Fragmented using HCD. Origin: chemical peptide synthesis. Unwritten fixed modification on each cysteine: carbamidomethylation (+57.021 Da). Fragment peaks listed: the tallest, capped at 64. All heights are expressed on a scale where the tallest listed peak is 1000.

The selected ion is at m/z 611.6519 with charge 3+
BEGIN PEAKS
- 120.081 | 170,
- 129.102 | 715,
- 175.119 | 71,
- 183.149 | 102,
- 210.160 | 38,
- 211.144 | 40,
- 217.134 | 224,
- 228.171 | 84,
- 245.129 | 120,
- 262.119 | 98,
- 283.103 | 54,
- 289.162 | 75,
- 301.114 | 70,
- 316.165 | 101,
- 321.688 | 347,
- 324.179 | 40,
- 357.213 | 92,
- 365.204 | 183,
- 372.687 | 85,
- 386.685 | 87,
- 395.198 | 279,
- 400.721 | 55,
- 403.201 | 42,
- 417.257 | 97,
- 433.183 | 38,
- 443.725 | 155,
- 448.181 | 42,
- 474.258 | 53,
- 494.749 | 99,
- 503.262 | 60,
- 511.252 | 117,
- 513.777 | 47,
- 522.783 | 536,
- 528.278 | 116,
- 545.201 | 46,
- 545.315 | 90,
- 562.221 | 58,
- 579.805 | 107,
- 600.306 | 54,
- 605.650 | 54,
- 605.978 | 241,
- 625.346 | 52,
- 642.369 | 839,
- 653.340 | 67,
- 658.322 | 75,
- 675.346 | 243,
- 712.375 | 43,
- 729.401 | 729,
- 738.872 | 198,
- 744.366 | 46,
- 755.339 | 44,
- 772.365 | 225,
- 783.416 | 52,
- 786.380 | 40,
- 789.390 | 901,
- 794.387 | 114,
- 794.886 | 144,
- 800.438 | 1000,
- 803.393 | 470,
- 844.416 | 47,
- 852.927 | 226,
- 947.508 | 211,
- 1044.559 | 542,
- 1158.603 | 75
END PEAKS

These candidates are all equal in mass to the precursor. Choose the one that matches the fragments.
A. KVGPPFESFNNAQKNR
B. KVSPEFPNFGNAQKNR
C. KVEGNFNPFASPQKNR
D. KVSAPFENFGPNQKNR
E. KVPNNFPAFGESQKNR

Option: C; peptide: KVEGNFNPFASPQKNR. Per candidate, the matched b and y ions number 7 for A, 7 for B, 27 for C, 7 for D and 7 for E.

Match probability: 0.99
Peak assignments: y1 = 175.119; y2 = 289.162; y3 = 417.257; y4 = 545.315; y5 = 642.369; y5^2 = 321.688; y6 = 729.401; y6^2 = 365.204; y7 = 800.438; y7^2 = 400.721; y8 = 947.508; y8^2 = 474.258; y9 = 1044.559; y9^2 = 522.783; y10 = 1158.603; y10^2 = 579.805; y11^2 = 653.340; y13^2 = 738.872; y14^2 = 803.393; y15^2 = 852.927; b2 = 228.171; b3 = 357.213; b5 = 528.278; b6 = 675.346; b7 = 789.390; b7^2 = 395.198; b8^2 = 443.725; y5-17 = 625.346; y6-17 = 712.375; y7-17 = 783.416; y9-18^2 = 513.777; y14-18^2 = 794.387; y14-17^2 = 794.886; y15-17^2 = 844.416; b2-18 = 210.160; b2-17 = 211.144; b5-17 = 511.252; b6-17 = 658.322; b7-17 = 772.365; b7-17^2 = 386.685; p-18^3 = 605.650; p-17^3 = 605.978; internal PF-28 = 217.134; internal PF = 245.129; internal NF = 262.119; internal EGN-18 = 283.103; internal EGN = 301.114; internal PFA = 316.165; internal PFAS = 403.201; internal GNFN = 433.183; internal EGNF = 448.181; immonium F = 120.081